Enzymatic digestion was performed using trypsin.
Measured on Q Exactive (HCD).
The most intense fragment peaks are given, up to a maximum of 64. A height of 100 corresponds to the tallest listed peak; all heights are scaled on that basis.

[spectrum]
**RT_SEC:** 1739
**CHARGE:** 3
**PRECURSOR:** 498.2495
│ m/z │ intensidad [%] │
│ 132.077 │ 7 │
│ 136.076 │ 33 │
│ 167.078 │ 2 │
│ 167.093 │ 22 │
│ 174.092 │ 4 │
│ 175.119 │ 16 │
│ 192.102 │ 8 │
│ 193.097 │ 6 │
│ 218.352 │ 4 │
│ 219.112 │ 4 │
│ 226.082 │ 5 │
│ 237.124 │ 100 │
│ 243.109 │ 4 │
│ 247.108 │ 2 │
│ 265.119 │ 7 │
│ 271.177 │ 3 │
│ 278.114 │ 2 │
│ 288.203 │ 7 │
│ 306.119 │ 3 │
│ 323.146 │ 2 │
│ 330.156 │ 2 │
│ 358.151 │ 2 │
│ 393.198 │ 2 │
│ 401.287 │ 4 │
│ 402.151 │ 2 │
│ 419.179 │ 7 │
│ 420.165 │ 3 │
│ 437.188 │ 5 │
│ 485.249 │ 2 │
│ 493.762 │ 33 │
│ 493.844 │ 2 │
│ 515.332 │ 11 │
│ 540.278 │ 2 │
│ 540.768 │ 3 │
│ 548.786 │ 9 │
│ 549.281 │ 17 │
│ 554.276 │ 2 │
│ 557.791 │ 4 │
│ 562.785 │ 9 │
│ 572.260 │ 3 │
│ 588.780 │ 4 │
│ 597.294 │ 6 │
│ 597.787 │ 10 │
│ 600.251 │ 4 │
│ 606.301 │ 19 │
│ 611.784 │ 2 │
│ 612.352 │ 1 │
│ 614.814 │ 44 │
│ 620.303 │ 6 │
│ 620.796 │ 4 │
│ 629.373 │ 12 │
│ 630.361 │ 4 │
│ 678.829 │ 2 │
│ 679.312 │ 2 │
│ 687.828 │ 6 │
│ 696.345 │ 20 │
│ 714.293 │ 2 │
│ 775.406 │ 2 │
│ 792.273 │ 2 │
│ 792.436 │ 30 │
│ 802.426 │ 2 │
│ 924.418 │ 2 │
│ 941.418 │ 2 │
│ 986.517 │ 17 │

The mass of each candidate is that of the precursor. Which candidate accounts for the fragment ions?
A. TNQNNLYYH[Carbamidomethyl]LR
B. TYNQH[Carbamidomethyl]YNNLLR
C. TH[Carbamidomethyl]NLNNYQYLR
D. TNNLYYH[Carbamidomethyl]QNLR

Choose B, TYNQH[Carbamidomethyl]YNNLLR. Matched b and y ions per candidate: 3 for A, 12 for B, 3 for C and 3 for D.

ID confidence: very likely
Matched peaks: 175.119 = y1, 288.203 = y2, 401.287 = y3, 515.332 = y4, 629.373 = y5, 792.436 = y6, 986.517 = y7, 493.762 = y7^2+, 557.791 = y8^2+, 614.814 = y9^2+, 696.345 = y10^2+, 265.119 = b2, 271.177 = y2-17, 612.352 = y5-17, 775.406 = y6-17, 485.249 = y7-17^2+, 549.281 = y8-17^2+, 606.301 = y9-17^2+, 687.828 = y10-17^2+, 247.108 = b2-18, 237.124 = a2, 243.109 = internal-NQ, 278.114 = internal-YN, 323.146 = internal-QH[Carbamidomethyl], 330.156 = internal-H[Carbamidomethyl]Y-28, 358.151 = internal-H[Carbamidomethyl]Y, 437.188 = internal-NQH[Carbamidomethyl], 600.251 = internal-YNQH[Carbamidomethyl], 136.076 = immonium Y